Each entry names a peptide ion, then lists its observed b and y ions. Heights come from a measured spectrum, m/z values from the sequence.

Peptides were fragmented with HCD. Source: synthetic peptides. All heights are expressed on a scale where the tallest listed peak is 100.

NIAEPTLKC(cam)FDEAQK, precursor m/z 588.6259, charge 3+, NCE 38
138.089 7.4% y2++
147.113 79.0% y1
228.134 80.0% b2
275.171 40.0% y2
299.171 21.1% b3
346.208 45.3% y3
428.214 4.2% b4
475.251 58.9% y4
513.240 18.9% y8++
569.782 15.8% y9++
590.278 31.6% y5
620.306 18.9% y10++
668.832 87.4% y11++
737.346 40.0% y6
768.872 13.7% y13++
897.377 100.0% y7
1025.472 67.4% y8
1138.556 26.3% y9
1239.604 18.9% y10
1336.657 22.1% y11

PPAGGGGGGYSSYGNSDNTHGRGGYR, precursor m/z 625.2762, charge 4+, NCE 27
266.150 1.0% b3
445.205 2.0% y12+++
452.225 1.0% y4
464.212 11.0% y13+++
494.236 1.0% b7
509.252 6.0% y9++
518.566 12.0% y14+++
547.577 7.0% y15+++
551.257 2.0% b8
566.766 6.0% y10++
576.588 9.0% y16+++
608.279 24.0% b9
610.282 16.0% y11++
667.303 23.0% y12++
695.814 100.0% y13++
771.342 24.0% b10
777.346 37.0% y14++
820.862 27.0% y15++
858.374 10.0% b11
864.378 16.0% y16++
945.406 14.0% b12

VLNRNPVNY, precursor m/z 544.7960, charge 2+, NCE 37
182.081 17.0% y1
213.160 8.0% b2
296.124 14.0% y2
299.177 12.0% b5++
347.703 7.0% b6++
454.259 1.0% b8++
483.304 18.0% b4
492.245 2.0% y4
597.347 100.0% b5
694.399 11.0% b6
762.389 2.0% y6
793.468 23.0% b7
876.432 19.0% y7
907.511 9.0% b8
989.516 5.0% y8

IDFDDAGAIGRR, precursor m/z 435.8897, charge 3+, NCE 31
175.119 8.0% y1
229.118 13.0% b2
315.196 3.0% y6++
350.714 54.0% y7++
388.242 2.0% y3
408.228 38.0% y8++
465.741 21.0% y9++
501.326 2.0% y4
539.275 94.0% y10++
596.789 100.0% y11++
629.384 3.0% y6
700.421 1.0% y7

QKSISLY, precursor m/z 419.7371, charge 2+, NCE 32
182.081 100.0% y1
257.161 3.0% b2
295.165 8.0% y2
344.193 5.0% b3
457.277 3.0% b4
544.309 8.0% b5
657.393 3.0% b6
710.408 2.0% y6

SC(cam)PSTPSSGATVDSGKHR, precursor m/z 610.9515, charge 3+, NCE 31
175.119 8.0% y1
248.070 37.0% b2
292.667 1.0% y5++
312.178 5.0% y2
497.294 1.0% y4
514.268 2.0% y10++
557.784 2.0% y11++
584.326 11.0% y5
601.300 6.0% y12++
649.826 80.0% y13++
699.353 9.0% y6
700.350 27.0% y14++
743.866 13.0% y15++
792.392 100.0% y16++
798.422 4.0% y7
899.469 9.0% y8
970.506 3.0% y9
1027.528 6.0% y10
1114.560 4.0% y11
1201.592 1.0% y12
1298.645 11.0% y13

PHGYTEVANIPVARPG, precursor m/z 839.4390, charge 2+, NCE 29
173.092 11.0% y2
235.119 100.0% b2
292.140 17.0% b3
329.193 5.0% y3
400.230 6.0% y4
455.204 14.0% b4
499.299 3.0% y5
556.251 4.0% b5
596.352 56.0% y6
685.294 9.0% b6
709.436 12.0% y7
753.397 8.0% b14++
784.362 12.0% b7
790.913 41.0% y15++
823.478 18.0% y8
855.400 6.0% b8
894.516 38.0% y9
969.442 7.0% b9
993.584 23.0% y10
1082.526 13.0% b10
1122.627 17.0% y11
1223.674 27.0% y12
1386.738 18.0% y13
1443.759 67.0% y14

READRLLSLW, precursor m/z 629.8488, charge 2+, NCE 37
205.097 100.0% y1
286.151 16.0% b2
314.662 62.0% b5++
318.181 32.0% y2
371.204 10.0% b6++
427.746 23.0% b7++
471.262 62.0% b8++
472.215 98.0% b4
527.804 45.0% b9++
628.316 5.0% b5
787.482 93.0% y6
902.509 9.0% y7
973.547 42.0% y8
1102.589 57.0% y9

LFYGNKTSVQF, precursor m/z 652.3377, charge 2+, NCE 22
166.086 21.8% y1
261.160 67.3% b2
294.145 36.4% y2
393.213 3.6% y3
424.223 12.7% b3
481.245 3.6% b4
505.769 5.5% b9++
522.261 27.3% y9++
569.798 49.1% b10++
581.293 1.8% y5
595.287 3.6% b5
595.796 9.1% y10++
709.388 5.5% y6
723.382 3.6% b6
823.431 9.1% y7
824.430 7.3% b7
880.452 41.8% y8
911.462 10.9% b8
1010.531 56.3% b9
1043.516 100.0% y9
1138.589 14.6% b10
1190.584 5.5% y10

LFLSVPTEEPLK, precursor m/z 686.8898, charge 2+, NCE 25
261.160 47.0% b2
357.250 6.0% y3
374.244 12.0% b3
407.221 4.0% y7++
456.755 2.0% y8++
461.276 7.0% b4
486.292 3.0% y4
556.814 3.0% y10++
560.344 7.0% b5
716.383 1.0% y6
813.435 100.0% y7
912.504 9.0% y8
999.536 24.0% y9
1112.620 19.0% y10